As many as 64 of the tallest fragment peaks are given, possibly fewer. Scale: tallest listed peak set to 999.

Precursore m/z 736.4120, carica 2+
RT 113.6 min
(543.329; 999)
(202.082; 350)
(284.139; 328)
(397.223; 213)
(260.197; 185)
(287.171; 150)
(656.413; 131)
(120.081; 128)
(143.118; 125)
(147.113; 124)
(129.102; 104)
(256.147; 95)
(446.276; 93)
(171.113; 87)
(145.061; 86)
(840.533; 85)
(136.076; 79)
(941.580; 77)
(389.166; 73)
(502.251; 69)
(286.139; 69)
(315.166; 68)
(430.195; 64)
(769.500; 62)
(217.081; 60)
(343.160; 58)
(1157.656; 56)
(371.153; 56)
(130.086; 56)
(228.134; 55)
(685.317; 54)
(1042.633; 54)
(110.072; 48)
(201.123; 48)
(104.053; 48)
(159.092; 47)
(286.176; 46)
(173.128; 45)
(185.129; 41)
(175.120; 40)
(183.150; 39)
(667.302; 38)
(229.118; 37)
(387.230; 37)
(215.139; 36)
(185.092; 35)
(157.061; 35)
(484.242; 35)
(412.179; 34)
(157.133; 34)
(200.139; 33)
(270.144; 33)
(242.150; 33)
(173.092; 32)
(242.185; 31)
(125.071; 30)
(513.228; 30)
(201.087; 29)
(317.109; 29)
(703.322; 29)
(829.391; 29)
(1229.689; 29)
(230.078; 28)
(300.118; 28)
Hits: {"SGGLDTTAIIPWLK": "fairly confident"}
Formula: C68H110N16O20
Mass error: +0.8 ppm
Explained intensity: 80%
Cleavages seen: 12 of 13
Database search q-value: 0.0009
Precursor neutral mass: 1470.809 Da
Specificity: one end was not made by the enzyme
Stretches of unproven order: S1-G2
Fragment matches:
| m/z | ion |
|---|---|
| 129.10 | y1-H2O |
| 130.09 | y1-NH3 |
| 143.12 | int(GL-CO) |
| 145.06 | b2 |
| 147.11 | y1 |
| 157.13 | int(AI-CO) |
| 159.09 | imm(W) |
| 171.11 | int(GL) |
| 173.09 | int(TA) |
| 185.13 | int(AI) |
| 201.12 | int(LD-CO) |
| 202.08 | b3 |
| 217.08 | int(DT) |
| 228.13 | int(GGL) |
| 229.12 | int(LD) |
| 242.19 | y2-H2O |
| 256.15 | int(PW-CO) |
| 260.20 | y2 |
| 284.14 | int(PW) |
| 286.14 | int(GLD) |
| 286.18 | int(TAI) |
| 287.17 | a4 |
| 315.17 | b4 |
| 343.16 | int(GGLD) |
| 389.17 | int(DTTA) |
| 397.22 | int(IPW) |
| 412.18 | b5-H2O |
| 430.20 | b5 |
| 446.28 | y3 |
| 513.23 | b6-H2O |
| 543.33 | y4 |
| 656.41 | y5 |
| 685.32 | b8-H2O |
| 703.32 | b8 |
| 769.50 | y6 |
| 840.53 | y7 |
| 941.58 | y8 |
| 1042.63 | y9 |
| 1157.66 | y10 |

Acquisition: Recorded for this sample: organism: human gut metagenome; material: feces. The digestion used trypsin. Instrument = Q Exactive HF.